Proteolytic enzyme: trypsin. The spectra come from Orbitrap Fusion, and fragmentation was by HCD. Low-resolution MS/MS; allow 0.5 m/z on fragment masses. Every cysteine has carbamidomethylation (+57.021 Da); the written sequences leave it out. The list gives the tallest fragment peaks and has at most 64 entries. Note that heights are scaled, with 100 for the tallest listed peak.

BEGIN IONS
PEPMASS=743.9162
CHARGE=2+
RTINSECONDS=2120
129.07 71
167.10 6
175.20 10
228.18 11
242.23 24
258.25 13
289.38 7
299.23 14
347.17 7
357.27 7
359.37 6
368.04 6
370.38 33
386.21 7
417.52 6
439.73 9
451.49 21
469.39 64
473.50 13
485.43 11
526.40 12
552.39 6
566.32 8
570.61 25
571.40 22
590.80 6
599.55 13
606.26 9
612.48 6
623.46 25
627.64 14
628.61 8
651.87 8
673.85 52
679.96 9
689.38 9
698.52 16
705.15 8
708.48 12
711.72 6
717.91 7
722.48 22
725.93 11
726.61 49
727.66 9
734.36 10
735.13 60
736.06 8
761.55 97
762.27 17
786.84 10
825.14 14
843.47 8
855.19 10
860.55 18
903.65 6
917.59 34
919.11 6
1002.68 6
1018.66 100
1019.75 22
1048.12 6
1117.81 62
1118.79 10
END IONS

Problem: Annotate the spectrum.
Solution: {"175.20": "y1", "761.55": "y7", "860.55": "y8", "917.59": "y9", "1018.66": "y10", "1117.81": "y11", "623.46": "y12 2+", "679.96": "y13 2+", "129.07": "b2", "242.23": "b3", "370.38": "b4", "469.39": "b5", "570.61": "b6", "627.64": "b7", "726.61": "b8", "258.25": "y2-H2O", "451.49": "b5-H2O", "552.39": "b6-H2O", "599.55": "a7", "708.48": "y14 2+ or b8-H2O", "735.13": "parent-H2O 2+", "727.66": "b8 M+1", "1019.75": "y10 M+1", "1118.79": "y11 M+1"}

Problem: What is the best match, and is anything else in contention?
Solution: AGLKVTGVPTSEATR (very strong, 99%)

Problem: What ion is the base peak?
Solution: Ion: y10. m/z: 1018.66. Corresponds to the last 10 residues (TGVPTSEATR), charge 1+.

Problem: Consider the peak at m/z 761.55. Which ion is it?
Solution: That's y7 at m/z 761.55, in other words the last 7 residues (PTSEATR), charge 1+.

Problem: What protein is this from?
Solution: Ribose-5-phosphate isomerase A (rpiA, A9W537), residues 45 to 59.